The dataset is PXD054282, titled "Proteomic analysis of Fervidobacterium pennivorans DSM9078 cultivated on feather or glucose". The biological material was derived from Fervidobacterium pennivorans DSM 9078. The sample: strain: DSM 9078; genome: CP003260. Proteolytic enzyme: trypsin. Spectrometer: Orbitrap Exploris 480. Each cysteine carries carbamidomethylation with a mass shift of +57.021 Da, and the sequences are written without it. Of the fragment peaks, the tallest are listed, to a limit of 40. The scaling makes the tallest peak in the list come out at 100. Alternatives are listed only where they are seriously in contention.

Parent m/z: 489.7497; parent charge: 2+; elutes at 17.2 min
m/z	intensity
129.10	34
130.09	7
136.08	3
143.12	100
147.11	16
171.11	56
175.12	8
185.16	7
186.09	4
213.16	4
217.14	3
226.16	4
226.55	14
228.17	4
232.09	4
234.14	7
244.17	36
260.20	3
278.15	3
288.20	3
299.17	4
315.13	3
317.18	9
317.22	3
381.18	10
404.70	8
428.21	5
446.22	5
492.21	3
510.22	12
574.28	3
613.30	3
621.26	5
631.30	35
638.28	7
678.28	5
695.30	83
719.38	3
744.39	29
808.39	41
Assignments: 129.10 y1-H2O+; 130.09 y1-NH3+; 143.12 a2+; 147.11 y1+; 171.11 b2+; 185.16 int VI-CO; 186.09 int GQ; 213.16 int VI; 234.14 y2+; 299.17 int IGQ; 315.13 int GQE; 317.18 y3-CH4SO+; 381.18 y3+; 404.70 y7++; 428.21 int IGQE; 446.22 y4-CH4SO+; 492.21 y4-H2O+; 510.22 y4+; 574.28 y5-CH4SO+; 621.26 y5-NH3+; 631.30 y6-CH4SO+; 638.28 y5+; 678.28 y6-NH3+; 695.30 y6+; 744.39 y7-CH4SO+; 808.39 y7+
Top candidate: AVIGQEM[Oxidation]SK 99%
Mods: oxidation on M7
Formula: C40H71N11O15S
Theoretical neutral mass: 977.4852 Da
Bonds covered: 7 of 8
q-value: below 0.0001
From protein: Amino acid/amide ABC transporter substrate-binding protein, HAAT family (Ferpe_0633, H9UB69)
Observed mass: 977.485 Da
Residues whose order the peaks leave open: A1-V2